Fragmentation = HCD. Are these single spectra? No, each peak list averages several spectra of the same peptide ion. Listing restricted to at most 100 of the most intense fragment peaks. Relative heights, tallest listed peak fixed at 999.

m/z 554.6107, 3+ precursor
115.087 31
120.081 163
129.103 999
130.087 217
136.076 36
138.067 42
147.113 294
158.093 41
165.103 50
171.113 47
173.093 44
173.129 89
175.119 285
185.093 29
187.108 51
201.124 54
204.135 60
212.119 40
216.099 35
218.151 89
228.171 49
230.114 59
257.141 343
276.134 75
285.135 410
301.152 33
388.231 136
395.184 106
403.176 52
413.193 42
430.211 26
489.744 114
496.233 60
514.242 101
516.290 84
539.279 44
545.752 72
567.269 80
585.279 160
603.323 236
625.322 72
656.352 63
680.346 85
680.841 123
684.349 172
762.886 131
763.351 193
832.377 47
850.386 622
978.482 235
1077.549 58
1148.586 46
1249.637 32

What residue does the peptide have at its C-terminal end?
Arginine, R.

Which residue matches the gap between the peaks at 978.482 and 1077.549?
The match is valine (V): gap 99.067, residue mass 99.068.

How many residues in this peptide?
Peptide length = 15 residues.

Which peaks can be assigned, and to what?
175.119 = y1 | 388.231 = y4 | 516.290 = y5 | 603.323 = y6 | 763.351 = y7 | 850.386 = y8 | 978.482 = y9 | 489.744 = y9^2 | 1077.549 = y10 | 539.279 = y10^2 | 1148.586 = y11 | 1249.637 = y12 | 625.322 = y12^2 | 762.886 = y14^2 | 285.135 = b2 | 413.193 = b3 | 514.242 = b4 | 585.279 = b5 | 684.349 = b6 | 158.093 = y1-NH3 | 832.377 = y8-H2O | 680.346 = y13-H2O^2 | 680.841 = y13-NH3^2 | 395.184 = b3-H2O | 496.233 = b4-H2O | 567.269 = b5-H2O | 257.141 = a2 | 656.352 = a6 | 171.113 = int(AV) | 173.093 = int(TA) | 216.099 = int(SQ) | 228.171 = int(VK) | 230.114 = int(QT) | 276.134 = int(FQ) | 301.152 = int(QTA) | 120.081 = immonium F

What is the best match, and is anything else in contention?
HFQTAVKSC[+57.0215]SQGGVR
Est. probability: 99%

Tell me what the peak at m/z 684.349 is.
The m/z 684.349 peak is b6, meaning the first 6 residues (HFQTAV), charge 1+.

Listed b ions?
b2, b3, b4, b5 and b6.

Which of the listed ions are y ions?
y1, y4, y5, y6, y7, y8, y9, y10, y11, y12 and y14.

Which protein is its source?
Ribonucleoside-diphosphate reductase 1 subunit alpha (nrdA, P00452), residues 284 to 298.